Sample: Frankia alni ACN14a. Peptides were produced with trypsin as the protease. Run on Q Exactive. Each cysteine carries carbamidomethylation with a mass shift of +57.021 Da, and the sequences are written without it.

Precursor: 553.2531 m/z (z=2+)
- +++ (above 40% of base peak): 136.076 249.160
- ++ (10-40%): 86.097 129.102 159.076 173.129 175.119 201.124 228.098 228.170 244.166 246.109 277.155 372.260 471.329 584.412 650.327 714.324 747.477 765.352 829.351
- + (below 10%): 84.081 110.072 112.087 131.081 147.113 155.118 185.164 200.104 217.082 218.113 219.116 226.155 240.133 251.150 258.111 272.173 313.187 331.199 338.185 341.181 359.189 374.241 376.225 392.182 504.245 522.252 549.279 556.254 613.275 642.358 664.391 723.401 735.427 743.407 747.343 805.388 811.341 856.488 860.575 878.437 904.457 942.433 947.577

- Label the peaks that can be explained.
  [(86.097, "immonium L/I"), (112.087, "immonium R-NH3"), (136.076, "immonium Y"), (175.119, "y1"), (217.082, "internal-DT"), (249.160, "a2"), (277.155, "b2"), (338.185, "y2"), (392.182, "b3"), (549.279, "y5-CH4SO"), (556.254, "y4"), (613.275, "y5"), (650.327, "y6-CH4SO"), (714.324, "y6"), (765.352, "y7-CH4SO"), (811.341, "y7-H2O"), (829.351, "y7"), (878.437, "y8-CH4SO"), (942.433, "y8")]

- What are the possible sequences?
  YLDTGAM[Oxidation]YR
Confidence: almost certain, 99%
Likely co-fragmented peptide: TGSIYIVKPK, 2+, precursor 553.33. Ions: y1 147.113, b2 159.076, y2 244.166, b3 246.109, y3 372.260, y4 471.329, b5 522.252, y5 584.412, y6 747.477